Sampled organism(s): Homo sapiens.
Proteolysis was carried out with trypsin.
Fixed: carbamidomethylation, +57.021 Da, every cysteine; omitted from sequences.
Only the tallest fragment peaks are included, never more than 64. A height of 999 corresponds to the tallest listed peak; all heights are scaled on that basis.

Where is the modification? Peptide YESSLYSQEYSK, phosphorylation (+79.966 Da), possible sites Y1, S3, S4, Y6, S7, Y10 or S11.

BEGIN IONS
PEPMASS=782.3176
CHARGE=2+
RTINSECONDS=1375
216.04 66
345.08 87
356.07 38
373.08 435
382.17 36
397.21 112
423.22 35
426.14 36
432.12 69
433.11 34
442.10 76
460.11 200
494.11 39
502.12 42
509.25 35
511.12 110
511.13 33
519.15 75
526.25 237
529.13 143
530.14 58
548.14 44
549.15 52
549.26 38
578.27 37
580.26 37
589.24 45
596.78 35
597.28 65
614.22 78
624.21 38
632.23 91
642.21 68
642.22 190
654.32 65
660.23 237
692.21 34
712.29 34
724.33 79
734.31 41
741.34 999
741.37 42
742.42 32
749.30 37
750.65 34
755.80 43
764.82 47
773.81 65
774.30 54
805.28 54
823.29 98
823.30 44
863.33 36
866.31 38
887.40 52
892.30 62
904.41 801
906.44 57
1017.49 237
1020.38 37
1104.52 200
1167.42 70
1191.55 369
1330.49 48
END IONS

Answer: Y1 (Y[Phospho]ESSLYSQEYSK). Agreement with b2 at 373.08 and y10 at 1191.55 is found for Y1 but not for S3. With the modification on Y1 there is a fit to b2 at 373.08, y9 at 1104.52 and y10 at 1191.55; with it on S4 there is not. A modification at Y1 accounts for b2 at 373.08, y7 at 904.41 and y10 at 1191.55, whereas one at Y6 does not.

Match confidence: 0.99
Fragment annotation:
216.04 → a1
345.08 → a2
373.08 → b2
397.21 → y3
432.12 → a3
442.10 → b3-H2O
460.11 → b3
509.25 → y8(2+)
526.25 → y4
529.13 → b4-H2O
632.23 → a5
642.22 → b5-H2O
654.32 → y5
660.23 → b5
741.34 → y6
773.81 → parent-NH3(2+)
805.28 → b6-H2O
823.29 → b6
892.30 → b7-H2O
904.41 → y7
1017.49 → y8
1020.38 → b8-H2O
1104.52 → y9
1167.42 → b9
1191.55 → y10
1330.49 → b10